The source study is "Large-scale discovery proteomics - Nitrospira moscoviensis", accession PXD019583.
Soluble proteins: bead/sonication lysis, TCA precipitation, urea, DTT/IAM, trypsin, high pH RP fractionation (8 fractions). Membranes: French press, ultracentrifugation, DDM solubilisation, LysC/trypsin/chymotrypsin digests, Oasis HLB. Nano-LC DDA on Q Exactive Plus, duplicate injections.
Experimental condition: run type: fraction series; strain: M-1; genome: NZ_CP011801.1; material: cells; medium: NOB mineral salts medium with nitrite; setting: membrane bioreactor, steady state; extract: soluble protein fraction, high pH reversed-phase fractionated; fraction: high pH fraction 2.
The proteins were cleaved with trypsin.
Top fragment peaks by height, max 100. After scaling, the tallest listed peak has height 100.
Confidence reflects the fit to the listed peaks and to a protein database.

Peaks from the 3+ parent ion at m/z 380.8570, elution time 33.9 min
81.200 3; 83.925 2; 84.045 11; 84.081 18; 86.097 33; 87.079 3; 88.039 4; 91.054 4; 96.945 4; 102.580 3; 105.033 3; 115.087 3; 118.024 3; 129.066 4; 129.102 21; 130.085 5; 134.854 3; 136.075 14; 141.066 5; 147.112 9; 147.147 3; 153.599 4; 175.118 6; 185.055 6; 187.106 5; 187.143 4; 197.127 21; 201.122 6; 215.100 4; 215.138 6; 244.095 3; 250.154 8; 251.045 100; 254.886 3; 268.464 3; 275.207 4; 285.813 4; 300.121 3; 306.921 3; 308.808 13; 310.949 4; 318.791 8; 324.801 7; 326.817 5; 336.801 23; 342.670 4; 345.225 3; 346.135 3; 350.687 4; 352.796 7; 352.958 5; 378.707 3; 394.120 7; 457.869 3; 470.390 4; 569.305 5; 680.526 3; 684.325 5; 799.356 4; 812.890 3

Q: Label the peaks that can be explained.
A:
ion	m/z
immonium E-H2O	84.05
immonium K-NH3	84.08
immonium L/I	86.10
immonium D	88.04
y1-H2O	129.10
y1-NH3	130.09
immonium Y	136.08
y1	147.11
a2	215.14
y2	275.21
y5++	342.67
y4	569.31
y5	684.33
y6	799.36

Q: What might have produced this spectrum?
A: ELVDDYMKK
Match confidence: 98%
Other candidates: none

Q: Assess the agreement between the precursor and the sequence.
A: Compared with the calculated m/z (380.8584), the error amounts to -3.6 ppm.

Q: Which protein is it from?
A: Putative Periplasmic chaperone Skp (NITMOv2_1689, A0A0K2GB62), residues 123 to 131.

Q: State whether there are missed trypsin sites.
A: The count is 1, after K8.

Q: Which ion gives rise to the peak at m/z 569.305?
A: That's y4 at m/z 569.305, in other words the last 4 residues (YMKK), charge 1+.